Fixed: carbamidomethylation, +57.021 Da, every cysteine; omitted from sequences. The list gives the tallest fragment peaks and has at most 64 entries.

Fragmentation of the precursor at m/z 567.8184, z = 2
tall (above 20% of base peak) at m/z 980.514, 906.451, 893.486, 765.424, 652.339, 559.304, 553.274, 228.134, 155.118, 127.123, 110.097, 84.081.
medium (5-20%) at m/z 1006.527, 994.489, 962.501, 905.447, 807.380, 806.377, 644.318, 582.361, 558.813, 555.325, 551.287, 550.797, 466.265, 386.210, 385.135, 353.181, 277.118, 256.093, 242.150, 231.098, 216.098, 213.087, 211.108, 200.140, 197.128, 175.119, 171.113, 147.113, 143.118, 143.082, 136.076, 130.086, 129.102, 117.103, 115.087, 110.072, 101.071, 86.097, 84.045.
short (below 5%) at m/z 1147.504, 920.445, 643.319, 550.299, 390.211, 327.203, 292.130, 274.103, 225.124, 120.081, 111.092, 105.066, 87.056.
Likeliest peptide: (+26.02)-KSQLVYQSR
How sure: 90%
Theoretical neutral mass: 1133.6193 Da
Precursor error: +2.6 ppm
Share of listed intensity explained: 57%
Bonds covered: 7 of 8
Protein's organism: Homo sapiens
Precursor neutral mass: 1133.622 Da
Residues the ladder does not order: Q7-S8
Marked peaks: parent-17(2+) = 559.304 | y8 = 980.514 | b1 = 155.118 | immonium K-17 = 84.081 | y5 = 652.339 | a1 = 127.123 | y7 = 893.486 | y6 = 765.424 | y4 = 553.274 | immonium L/I = 86.097 | y1 = 175.119 | parent-18(2+) = 558.813 | b2 = 242.150 | immonium Y = 136.076 | immonium Q-17 = 84.045 | immonium Q = 101.071 | SQ internal = 216.098 | b4-17 = 466.265 | b3-17 = 353.181 | b5 = 582.361 | y8-18 = 962.501 | b2-17 = 225.124 | YQ internal = 292.130 | y3 = 390.211

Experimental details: Species: Homo sapiens. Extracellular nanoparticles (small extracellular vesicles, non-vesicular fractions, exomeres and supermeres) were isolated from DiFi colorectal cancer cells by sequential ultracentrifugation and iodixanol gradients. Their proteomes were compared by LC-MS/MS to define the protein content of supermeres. The protein sample was treated with trypsin for digestion. Spectra were recorded on Q Exactive Plus using HCD fragmentation.